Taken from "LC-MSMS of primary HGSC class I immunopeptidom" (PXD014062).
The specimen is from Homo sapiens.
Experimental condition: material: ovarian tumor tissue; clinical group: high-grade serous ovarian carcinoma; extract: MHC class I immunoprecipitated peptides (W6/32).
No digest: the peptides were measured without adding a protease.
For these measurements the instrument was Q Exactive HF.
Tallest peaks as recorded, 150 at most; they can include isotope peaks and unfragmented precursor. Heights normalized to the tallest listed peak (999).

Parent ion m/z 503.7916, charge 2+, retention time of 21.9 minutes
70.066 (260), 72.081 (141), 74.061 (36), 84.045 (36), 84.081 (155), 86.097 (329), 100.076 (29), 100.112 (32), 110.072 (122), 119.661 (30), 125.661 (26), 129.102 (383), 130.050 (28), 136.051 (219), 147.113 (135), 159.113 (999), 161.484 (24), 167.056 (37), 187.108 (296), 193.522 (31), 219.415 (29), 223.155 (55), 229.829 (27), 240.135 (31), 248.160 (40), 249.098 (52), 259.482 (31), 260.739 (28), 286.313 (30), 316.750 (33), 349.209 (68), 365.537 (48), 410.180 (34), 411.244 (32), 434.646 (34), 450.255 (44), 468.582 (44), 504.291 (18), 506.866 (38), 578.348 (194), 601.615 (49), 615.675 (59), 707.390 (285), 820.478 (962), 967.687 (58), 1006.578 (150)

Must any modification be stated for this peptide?
The answer is no.

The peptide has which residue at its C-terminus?
Lysine (K).

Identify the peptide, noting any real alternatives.
SVLEKTTTK
Confidence: 99%

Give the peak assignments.
* 72.081 = V immonium
* 74.061 = T immonium
* 84.045 = E-H2O immonium
* 84.081 = K-NH3 immonium
* 86.097 = L/I immonium
* 129.102 = y1-H2O
* 147.113 = y1
* 159.113 = a2
* 187.108 = b2
* 248.160 = y2
* 349.209 = y3
* 450.255 = y4
* 578.348 = y5
* 707.390 = y6
* 820.478 = y7
* 1006.578 = prec

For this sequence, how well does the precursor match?
From the calculated m/z, 503.7926, an error of -2.0 ppm follows.

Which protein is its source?
Soluble scavenger receptor cysteine-rich domain-containing protein SSC5D (SSC5D, A1L4H1), residues 611 to 619.

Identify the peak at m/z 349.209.
The annotation at m/z 349.209 is y3, which stands for the last 3 residues (TTK), charge 1+.